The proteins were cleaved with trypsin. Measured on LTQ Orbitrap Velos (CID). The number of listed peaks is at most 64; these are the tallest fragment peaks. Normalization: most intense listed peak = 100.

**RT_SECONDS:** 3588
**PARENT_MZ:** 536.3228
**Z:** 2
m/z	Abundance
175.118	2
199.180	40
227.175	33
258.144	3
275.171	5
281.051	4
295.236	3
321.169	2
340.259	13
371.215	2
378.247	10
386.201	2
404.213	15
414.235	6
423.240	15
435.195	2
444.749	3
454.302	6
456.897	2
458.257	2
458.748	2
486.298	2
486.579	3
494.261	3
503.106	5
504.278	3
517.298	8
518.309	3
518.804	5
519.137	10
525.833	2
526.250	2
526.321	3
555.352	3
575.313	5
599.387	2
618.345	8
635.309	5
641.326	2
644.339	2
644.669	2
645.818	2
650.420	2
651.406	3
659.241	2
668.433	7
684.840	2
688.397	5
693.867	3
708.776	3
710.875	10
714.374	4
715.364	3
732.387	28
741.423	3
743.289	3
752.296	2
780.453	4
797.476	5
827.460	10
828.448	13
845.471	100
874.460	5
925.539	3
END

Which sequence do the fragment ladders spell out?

Neutral mass 1070.631 Da (precursor m/z 536.3228, 2+).

Stepping through the y ions from the C-terminus, beginning from water plus a proton (19.018):
y2 275.171: +256.153 = possibly K + Q (order not shown)
y3 404.213: +129.042 = E
y4 517.298: +113.085 = L/I
y5 618.345: +101.047 = T
y6 732.387: +114.042 = N
y7 845.471: +113.084 = L/I
The gap from the last y ion to the whole peptide (MH+) is 226.17, which corresponds to a gap consistent with L/I + L/I

b series (read from the N-terminus; start 1.007, a proton):
b2 227.175: +226.168 = a gap consistent with L/I + L/I
b3 340.259: +113.084 = L/I
b4 454.302: +114.043 = N
b5 555.352: +101.050 = T
b6 668.433: +113.081 = L/I
b7 797.476: +129.043 = E
b8 925.539: +128.063 = Q
MH+ minus water minus the last b ion: 128.09 = K

These steps get as far as <gap 226.168>LNTLEQK, leaving the gaps open. Read L as L or I.

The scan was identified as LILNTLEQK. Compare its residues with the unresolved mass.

226.168 Da is LI, whose residues add up to 226.168.
Whole peptide: calculated 1070.634 Da, measured 1070.631.

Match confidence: 0.99
Assigned peaks:
- 199.180: a2
- 227.175: b2
- 258.144: y2-NH3
- 275.171: y2
- 340.259: b3
- 386.201: y3-H2O
- 404.213: y3
- 414.235: y7-H2O^2
- 423.240: y7^2
- 454.302: b4
- 517.298: y4
- 555.352: b5
- 618.345: y5
- 650.420: b6-H2O
- 651.406: b6-NH3
- 668.433: b6
- 714.374: y6-H2O
- 715.364: y6-NH3
- 732.387: y6
- 780.453: b7-NH3
- 797.476: b7
- 827.460: y7-H2O
- 828.448: y7-NH3
- 845.471: y7
- 925.539: b8